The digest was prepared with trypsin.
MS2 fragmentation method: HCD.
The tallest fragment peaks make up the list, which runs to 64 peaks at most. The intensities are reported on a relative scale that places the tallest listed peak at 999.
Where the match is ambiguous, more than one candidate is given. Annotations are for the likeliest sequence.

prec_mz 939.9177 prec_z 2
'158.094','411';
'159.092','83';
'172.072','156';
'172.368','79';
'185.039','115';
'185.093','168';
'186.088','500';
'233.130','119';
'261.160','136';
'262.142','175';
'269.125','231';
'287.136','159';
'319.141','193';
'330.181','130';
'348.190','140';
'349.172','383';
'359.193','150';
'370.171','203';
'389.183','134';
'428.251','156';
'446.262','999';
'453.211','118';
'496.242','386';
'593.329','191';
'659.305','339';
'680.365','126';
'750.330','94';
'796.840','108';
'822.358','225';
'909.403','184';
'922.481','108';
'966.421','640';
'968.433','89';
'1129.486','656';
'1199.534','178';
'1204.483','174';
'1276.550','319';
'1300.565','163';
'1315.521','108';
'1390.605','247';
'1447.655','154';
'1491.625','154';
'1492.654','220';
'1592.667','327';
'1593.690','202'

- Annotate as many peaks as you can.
  262.14 is y2+ +DK | 349.17 is y3+ +S | 496.24 is y4+ +F | 659.31 is y5+ +Y | 822.36 is y6+ +Y | 909.40 is y7+ +S | 966.42 is y8+ +G | 1129.49 is y9+ +Y | 1276.55 is y10+ +F | 1390.61 is y11+ +N | 1491.63 is y12+ +T | 1592.67 is y13+ +T | 796.84 is y13++ | 186.09 is b2+ +NA | 287.14 is b3+ +T | 750.33 is b7+ | 269.13 is b3-H2O+ | 370.17 is b4-H2O+ | 158.09 is a2+

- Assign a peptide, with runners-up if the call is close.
  #1 NATTTNFYGSYYFSDK (99%)

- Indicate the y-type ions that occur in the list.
  y2, y3, y4, y5, y6, y7, y8, y9, y10, y11, y12 and y13.